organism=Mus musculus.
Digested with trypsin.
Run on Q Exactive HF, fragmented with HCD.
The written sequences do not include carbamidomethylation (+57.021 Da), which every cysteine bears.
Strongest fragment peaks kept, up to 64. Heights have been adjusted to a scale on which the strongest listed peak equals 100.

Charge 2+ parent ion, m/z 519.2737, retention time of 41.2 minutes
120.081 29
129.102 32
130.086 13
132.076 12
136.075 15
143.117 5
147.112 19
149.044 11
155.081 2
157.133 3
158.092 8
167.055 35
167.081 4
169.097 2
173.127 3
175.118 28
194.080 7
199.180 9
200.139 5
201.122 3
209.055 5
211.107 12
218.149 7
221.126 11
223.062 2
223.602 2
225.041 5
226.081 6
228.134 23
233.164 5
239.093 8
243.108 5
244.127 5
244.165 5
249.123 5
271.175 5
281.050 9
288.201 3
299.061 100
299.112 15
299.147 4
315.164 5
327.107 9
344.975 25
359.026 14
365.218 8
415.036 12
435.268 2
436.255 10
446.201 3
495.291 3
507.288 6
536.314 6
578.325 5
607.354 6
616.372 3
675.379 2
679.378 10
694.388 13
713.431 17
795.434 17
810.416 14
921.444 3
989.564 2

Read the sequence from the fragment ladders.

The neutral mass is 1036.533 Da for the 2+ precursor at m/z 519.2737.

Series: y; read from: C-terminus; start: water plus a proton (19.018):
y1 147.112: +128.094 = K
y2 218.149: +71.037 = A
y3 365.218: +147.069 = F
y4 436.255: +71.037 = A
y5 507.288: +71.033 = A
y6 578.325: +71.037 = A
y7 679.378: +101.053 = T
y8 810.416: +131.038 = M
From the final y ion to the full peptide (MH+): 227.12 = possibly A + R, or L/I + N, or Q + V

What the steps support is <gap 227.12>MTAAAFAK; they leave the rest open.

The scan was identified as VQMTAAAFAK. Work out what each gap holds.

The gap of 227.12 is VQ, calculated 227.127.
Its calculated mass is 1036.538 Da, and the precursor gives 1036.533.

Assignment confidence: 99%
Ion assignments: y1 (147.112) | y2 (218.149) | y3 (365.218) | y4 (436.255) | y5 (507.288) | y6 (578.325) | y7 (679.378) | y8 (810.416) | b2 (228.134) | y1-H2O (129.102) | y1-NH3 (130.086) | y2-NH3 (201.122) | y9-NH3 (921.444) | b2-NH3 (211.107) | a2 (200.139) | internal TAA (244.127) | internal TAAA (315.164) | immonium F (120.081)